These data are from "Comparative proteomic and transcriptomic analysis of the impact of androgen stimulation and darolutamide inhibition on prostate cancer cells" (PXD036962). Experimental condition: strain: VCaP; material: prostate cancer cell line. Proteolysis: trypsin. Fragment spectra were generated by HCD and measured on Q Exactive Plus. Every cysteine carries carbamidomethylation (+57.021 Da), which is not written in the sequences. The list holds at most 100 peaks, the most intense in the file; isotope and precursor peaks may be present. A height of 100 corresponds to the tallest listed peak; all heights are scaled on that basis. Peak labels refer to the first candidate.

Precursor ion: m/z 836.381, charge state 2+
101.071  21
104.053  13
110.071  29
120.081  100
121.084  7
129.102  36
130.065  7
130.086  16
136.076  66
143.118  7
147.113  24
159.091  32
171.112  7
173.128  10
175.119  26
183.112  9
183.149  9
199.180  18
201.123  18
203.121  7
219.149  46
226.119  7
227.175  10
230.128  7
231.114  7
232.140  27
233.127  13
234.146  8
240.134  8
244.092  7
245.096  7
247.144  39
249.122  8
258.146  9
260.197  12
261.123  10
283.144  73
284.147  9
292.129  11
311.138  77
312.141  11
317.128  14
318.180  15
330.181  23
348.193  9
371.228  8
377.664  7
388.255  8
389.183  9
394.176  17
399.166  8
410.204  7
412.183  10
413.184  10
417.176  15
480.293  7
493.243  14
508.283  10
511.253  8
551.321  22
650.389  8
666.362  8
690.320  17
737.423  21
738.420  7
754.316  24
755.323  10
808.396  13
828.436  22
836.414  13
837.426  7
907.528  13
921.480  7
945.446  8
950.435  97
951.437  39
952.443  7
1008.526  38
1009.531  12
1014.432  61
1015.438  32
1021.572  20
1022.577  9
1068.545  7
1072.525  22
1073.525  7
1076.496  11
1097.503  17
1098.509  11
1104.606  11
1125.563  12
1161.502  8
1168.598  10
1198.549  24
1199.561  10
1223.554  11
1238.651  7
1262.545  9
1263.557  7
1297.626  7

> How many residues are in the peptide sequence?
Number of residues: 13.

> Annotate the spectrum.
* 175.12 = y_1
* 232.14 = y_2
* 754.32 = y_6
* 377.66 = y_6^2+
* 1014.43 = y_8
* 1161.50 = y_9
* 1262.55 = y_10
* 311.14 = b_2
* 410.20 = b_3
* 511.25 = b_4
* 690.32 = y_6-CH4SO
* 950.44 = y_8-CH4SO
* 1097.50 = y_9-CH4SO
* 1198.55 = y_10-CH4SO
* 1297.63 = y_11-CH4SO
* 493.24 = b_4-H2O
* 283.14 = a_2
* 330.18 = internal-FVT-H2O
* 348.19 = internal-FVT
* 104.05 = imm M
* 120.08 = imm F
* 136.08 = imm Y
* 121.08 = imm F M+1
* 284.15 = a_2 M+1
* 312.14 = b_2 M+1
* 755.32 = y_6 M+1
* 951.44 = y_8-CH4SO M+1
* 952.44 = y_8-CH4SO M+2
* 1015.44 = y_8 M+1
* 1098.51 = y_9-CH4SO M+1
* 1199.56 = y_10-CH4SO M+1
* 1263.56 = y_10 M+1

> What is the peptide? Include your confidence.
YFVTFPYPYM(+15.99)N(+0.98)GR 0.95

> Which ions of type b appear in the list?
b2, b3 and b4.

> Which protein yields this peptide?
Leucine--tRNA ligase, cytoplasmic (LARS1, Q9P2J5), residues 46 to 58.